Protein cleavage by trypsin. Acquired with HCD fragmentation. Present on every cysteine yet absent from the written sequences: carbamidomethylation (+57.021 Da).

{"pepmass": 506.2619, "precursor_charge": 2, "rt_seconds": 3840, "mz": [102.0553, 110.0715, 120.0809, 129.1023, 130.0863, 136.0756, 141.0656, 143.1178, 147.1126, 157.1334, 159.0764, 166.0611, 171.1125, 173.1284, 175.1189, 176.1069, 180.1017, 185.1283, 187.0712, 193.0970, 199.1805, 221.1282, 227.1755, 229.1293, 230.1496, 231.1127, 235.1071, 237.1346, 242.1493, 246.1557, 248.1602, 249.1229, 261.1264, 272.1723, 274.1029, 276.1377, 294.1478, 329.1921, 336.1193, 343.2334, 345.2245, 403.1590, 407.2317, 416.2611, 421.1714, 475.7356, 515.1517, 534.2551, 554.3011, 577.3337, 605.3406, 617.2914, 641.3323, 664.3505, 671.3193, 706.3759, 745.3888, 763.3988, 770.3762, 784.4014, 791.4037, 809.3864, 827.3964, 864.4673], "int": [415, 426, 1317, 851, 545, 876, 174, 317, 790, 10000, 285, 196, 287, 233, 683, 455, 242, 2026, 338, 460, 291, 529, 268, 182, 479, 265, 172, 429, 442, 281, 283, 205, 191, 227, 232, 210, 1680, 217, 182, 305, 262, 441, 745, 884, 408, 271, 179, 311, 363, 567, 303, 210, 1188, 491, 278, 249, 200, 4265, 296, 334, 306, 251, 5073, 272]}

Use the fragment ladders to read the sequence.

The precursor at m/z 506.2619 with charge 2+ has a neutral mass of 1010.509 Da.

y series, read from the C-terminus, beginning at water plus a proton (19.018):
y1 147.1126: +128.0948 = K
y2 294.1478: +147.0352 = M(+15.99)
y3 407.2317: +113.0839 = L/I
y4 554.3011: +147.0694 = F
y5 641.3323: +87.0312 = S
y6 770.3762: +129.0439 = E
y7 827.3964: +57.0202 = G
Step from the last y ion to MH+: 184.12 = a gap (could be A + L/I, in either order)

b ions read from the N-terminal end; the starting point is a proton (1.007):
b2 185.1283: +184.1210 = a gap (could be A + L/I, in either order)
b3 242.1493: +57.0210 = G

Partial sequence: <gap 184.1210>GESFLM(+15.99)K. L is written for L/I.

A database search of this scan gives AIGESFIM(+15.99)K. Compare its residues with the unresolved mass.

AI weighs 184.121, for the gap of 184.1210.
Peptide mass: 1010.511 Da (calculated).

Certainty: secure
Ion assignments:
147.11 → y1
294.15 → y2
407.23 → y3
554.30 → y4
641.33 → y5
770.38 → y6
827.40 → y7
185.13 → b2
242.15 → b3
129.10 → y1-H2O
130.09 → y1-NH3
230.15 → y2-CH4SO
276.14 → y2-H2O
343.23 → y3-CH4SO
577.33 → y5-CH4SO
706.38 → y6-CH4SO
763.40 → y7-CH4SO
809.39 → y7-H2O
157.13 → a2
143.12 → int(IG-CO)
159.08 → int(GE-CO)
171.11 → int(IG)
187.07 → int(GE)
235.11 → int(SF)
261.13 → int(IM(+15.99))
274.10 → int(GES)
421.17 → int(GESF)
102.06 → imm. E
120.08 → imm. F